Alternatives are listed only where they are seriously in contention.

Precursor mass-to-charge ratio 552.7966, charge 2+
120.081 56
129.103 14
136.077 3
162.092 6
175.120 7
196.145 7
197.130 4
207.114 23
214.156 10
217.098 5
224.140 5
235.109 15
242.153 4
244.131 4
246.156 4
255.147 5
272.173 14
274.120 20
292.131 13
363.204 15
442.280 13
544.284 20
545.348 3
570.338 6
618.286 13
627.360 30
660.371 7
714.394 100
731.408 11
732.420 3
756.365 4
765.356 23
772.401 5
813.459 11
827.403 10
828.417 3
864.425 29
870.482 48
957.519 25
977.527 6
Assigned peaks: {"175.120": "y1 +R", "272.173": "y2 +P", "442.280": "y4 +GL", "570.338": "y5 +Q", "627.360": "y6 +G", "714.394": "y7 +S", "813.459": "y8 +V", "870.482": "y9 +G", "957.519": "y10 +S", "235.109": "b2 +FS", "292.131": "b3 +G", "255.147": "y2-NH3", "217.098": "b2-H2O", "274.120": "b3-H2O", "207.114": "a2", "544.284": "precursor-NH3(2+)", "244.131": "SGV internal", "120.081": "immonium F"}
First choice: FSGVSGQGLPR
Certainty: very strong
Modifications: none | Chemical formula: C48H77N15O15 | Calculated monoisotopic mass: 1103.5724 Da | Precursor mass error: +5.7 ppm | Matched intensity: 69% | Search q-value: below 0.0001 | From protein: UDP-N-acetylglucosamine--N-acetylmuramyl-(pentapeptide) pyrophosphoryl-undecaprenol N-acetylglucosamine transferase (murG, A0A8S0W573) | Protein positions: 54-64 | Protein's organism: Acididesulfobacillus acetoxydans
Probably mixed in: IGDRNAEAVADELKR (3+), giving y5 660.371, y6 731.408, b7 756.365, b8 827.403

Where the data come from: The origin of the sample is Acididesulfobacillus acetoxydans. The sample: strain: DSM 29876; material: cells; medium: anoxic basal medium with glycerol and yeast extract; time: mid-exponential phase; treatment: sulfate as electron acceptor (20 mM sulfate). Enzymatic digestion was performed using trypsin. Fragmentation was carried out by HCD, with Orbitrap Exploris 480 as the instrument.